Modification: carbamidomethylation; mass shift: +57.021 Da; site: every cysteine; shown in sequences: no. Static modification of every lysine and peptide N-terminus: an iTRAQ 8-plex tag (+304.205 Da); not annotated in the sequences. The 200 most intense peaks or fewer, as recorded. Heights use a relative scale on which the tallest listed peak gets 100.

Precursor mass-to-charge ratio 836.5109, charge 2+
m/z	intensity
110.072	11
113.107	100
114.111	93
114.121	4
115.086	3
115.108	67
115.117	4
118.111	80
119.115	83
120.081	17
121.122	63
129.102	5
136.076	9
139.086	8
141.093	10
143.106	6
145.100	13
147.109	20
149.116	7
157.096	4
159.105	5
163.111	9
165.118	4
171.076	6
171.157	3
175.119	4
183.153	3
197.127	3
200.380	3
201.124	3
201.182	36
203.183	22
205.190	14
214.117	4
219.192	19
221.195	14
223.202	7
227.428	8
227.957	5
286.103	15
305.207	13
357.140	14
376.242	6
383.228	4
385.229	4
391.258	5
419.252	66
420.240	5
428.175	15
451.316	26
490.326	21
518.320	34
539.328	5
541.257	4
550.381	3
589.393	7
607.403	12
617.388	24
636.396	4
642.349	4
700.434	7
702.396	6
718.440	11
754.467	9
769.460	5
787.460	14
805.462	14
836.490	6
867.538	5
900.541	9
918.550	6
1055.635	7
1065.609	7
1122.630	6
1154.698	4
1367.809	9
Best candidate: NVVTSIFGVK
Confidence: almost certain
Error: -6.5 ppm | Backbone bonds with an ion: 9 of 9 | Residues the ladder does not order: none
Assigned peaks:
113.107: tag reporter
114.111: tag reporter
119.115: tag reporter
118.111: tag reporter
115.108: tag reporter
419.252: b1
121.122: tag reporter
518.320: b2
451.316: y1
617.388: b3
490.326: a2
805.462: b5
787.460: b5-H2O
305.207: intact tag
607.403: y3
718.440: b4
754.467: y4
900.541: b6-H2O
1065.609: b7
1055.635: y7
700.434: b4-H2O
589.393: a3
918.550: b6
1122.630: b8
129.102: internal GV-CO
867.538: y5
391.258: a1
114.121: tag reporter
1154.698: y8
157.096: internal GV
115.117: tag reporter
550.381: y2

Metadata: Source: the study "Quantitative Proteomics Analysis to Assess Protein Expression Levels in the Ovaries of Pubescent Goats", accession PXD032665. Sample species: Capra hircus. Recorded for this sample: strain: Anhui white goat; material: ovary; itraq mix: prepubertal and pubertal ovaries. Digested with trypsin. Acquisition instrument: Q Exactive HF.